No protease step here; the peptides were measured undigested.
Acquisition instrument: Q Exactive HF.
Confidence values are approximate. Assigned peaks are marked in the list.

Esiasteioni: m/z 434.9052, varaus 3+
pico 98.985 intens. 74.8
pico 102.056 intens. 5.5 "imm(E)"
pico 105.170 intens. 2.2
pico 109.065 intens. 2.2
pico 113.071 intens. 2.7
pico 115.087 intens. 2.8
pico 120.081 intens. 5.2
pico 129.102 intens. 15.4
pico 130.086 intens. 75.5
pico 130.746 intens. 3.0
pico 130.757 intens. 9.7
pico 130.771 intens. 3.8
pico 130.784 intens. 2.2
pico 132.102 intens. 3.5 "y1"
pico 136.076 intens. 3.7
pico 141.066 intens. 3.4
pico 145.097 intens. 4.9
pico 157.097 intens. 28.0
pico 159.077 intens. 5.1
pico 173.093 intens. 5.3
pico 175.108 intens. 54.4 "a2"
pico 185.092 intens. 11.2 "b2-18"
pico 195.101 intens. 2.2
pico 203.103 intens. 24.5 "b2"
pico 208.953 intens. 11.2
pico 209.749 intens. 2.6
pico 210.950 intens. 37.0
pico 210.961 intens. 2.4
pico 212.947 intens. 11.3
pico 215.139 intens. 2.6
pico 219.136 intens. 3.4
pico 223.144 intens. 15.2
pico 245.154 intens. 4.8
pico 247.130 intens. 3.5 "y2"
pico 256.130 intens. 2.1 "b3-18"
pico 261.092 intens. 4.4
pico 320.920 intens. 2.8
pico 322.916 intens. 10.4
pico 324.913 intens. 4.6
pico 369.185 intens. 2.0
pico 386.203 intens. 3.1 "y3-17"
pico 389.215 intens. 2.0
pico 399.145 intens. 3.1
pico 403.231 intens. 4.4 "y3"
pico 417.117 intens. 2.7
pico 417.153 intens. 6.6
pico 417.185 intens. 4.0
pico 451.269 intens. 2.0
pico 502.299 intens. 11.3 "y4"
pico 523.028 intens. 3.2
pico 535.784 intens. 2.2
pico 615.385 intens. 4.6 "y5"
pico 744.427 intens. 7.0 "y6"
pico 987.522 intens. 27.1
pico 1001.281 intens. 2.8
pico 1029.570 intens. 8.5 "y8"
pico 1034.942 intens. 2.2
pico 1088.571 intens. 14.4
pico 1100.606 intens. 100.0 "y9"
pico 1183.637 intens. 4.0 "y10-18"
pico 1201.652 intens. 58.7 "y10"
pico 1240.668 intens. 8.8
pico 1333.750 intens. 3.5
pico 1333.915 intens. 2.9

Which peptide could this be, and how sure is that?
1) TTAEREIVRDI, probability 99%

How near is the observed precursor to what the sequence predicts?
Error -0.1 ppm vs. calculated m/z 434.9053.

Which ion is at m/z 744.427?
That's y6 at m/z 744.427, in other words the last 6 residues (EIVRDI), charge 1+.

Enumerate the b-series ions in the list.
b2.

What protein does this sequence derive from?
Actin, cytoplasmic 2 (ACTG1, P63261), residues 202 to 212 (shared; other genes: 5).